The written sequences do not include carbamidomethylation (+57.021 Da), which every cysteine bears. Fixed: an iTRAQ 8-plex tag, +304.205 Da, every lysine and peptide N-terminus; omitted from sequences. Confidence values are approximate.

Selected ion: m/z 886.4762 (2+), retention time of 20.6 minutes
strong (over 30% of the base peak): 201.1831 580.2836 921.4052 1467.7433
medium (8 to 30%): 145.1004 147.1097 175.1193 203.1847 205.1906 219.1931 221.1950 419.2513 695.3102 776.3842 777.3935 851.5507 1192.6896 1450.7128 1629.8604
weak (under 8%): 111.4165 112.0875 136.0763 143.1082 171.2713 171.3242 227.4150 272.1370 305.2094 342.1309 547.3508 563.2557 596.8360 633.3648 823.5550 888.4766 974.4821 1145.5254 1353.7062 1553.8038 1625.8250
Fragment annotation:
ion	m/z
y1 +R	175.1193
y5	580.2836
y6 +D	695.3102
y8 +PE	921.4052
y9 +K	1353.7062
b1 +N	419.2513
b2 +K	851.5507
b5 +PED	1192.6896
b5(2+)	596.8360
y3-17	272.1370
y5-17	563.2557
a2	823.5550
int. PED	342.1309
immonium R-17	112.0875
immonium Y	136.0763
Top hit: NKPEDYQGGR
ID confidence: 0.98
Modified residues: only the fixed ones | Formula: C62[13C]14H122N22[15N]2O24 | Theoretical neutral mass: 1770.9474 Da | Precursor error: -5.4 ppm | Matched intensity: 48% | Neutral mass: 1770.938 Da

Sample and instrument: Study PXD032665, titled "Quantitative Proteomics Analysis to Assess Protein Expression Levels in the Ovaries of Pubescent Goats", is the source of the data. Material from Capra hircus was analysed. Experimental condition: strain: Anhui white goat; material: ovary; itraq mix: prepubertal and pubertal ovaries. Proteolytic enzyme: trypsin. Data were collected on Q Exactive HF.